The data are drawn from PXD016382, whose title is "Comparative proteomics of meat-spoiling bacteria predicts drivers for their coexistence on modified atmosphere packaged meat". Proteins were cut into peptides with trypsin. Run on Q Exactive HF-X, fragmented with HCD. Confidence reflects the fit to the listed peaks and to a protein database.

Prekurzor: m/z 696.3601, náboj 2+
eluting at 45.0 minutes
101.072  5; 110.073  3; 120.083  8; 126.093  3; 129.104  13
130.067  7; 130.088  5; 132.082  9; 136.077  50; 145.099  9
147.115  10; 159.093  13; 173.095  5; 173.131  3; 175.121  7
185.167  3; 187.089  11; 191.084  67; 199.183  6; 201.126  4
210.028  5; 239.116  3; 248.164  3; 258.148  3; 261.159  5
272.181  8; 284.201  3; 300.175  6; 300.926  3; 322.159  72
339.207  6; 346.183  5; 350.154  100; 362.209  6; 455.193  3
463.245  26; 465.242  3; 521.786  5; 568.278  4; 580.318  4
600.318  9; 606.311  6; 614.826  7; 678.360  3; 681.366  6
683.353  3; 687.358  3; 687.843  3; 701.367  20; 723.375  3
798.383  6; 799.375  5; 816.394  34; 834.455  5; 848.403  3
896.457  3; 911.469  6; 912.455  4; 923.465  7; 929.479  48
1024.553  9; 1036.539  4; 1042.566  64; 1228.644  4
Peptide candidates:
- YWLIDTHTTNK: 0.99
Modifications: none
Elemental formula: C64H94N16O19
Theoretical neutral mass: 1390.6881 Da
Cleavages seen: 9 of 10
Protein match: 1,4-beta-N-acetylmuramidase (KII88_08815, A0AB35G1H0)
Observed mass: 1390.706 Da
Stretches of unproven order: H7-T8
Explained peaks: y1 147.12, y2 261.16, y3 362.21, y5 600.32, y6 701.37, y7 816.39, y8 929.48, y8++ 465.24, y9 1042.57, y9++ 521.79, y10 1228.64, y10++ 614.83, b2 350.15, b3 463.25, y1-H2O 129.10, y1-NH3 130.09, y6-H2O 683.35, y7-H2O 798.38, y7-NH3 799.38, y8-H2O 911.47, y8-NH3 912.46, y9-H2O 1024.55, y10-NH3++ 606.31, a2 322.16, parent-H2O++ 687.36, parent-NH3++ 687.84, internal TH 239.12, internal WL-CO 272.18, internal WL 300.18, internal DTHT 455.19, imm. H 110.07, imm. Y 136.08, imm. W 159.09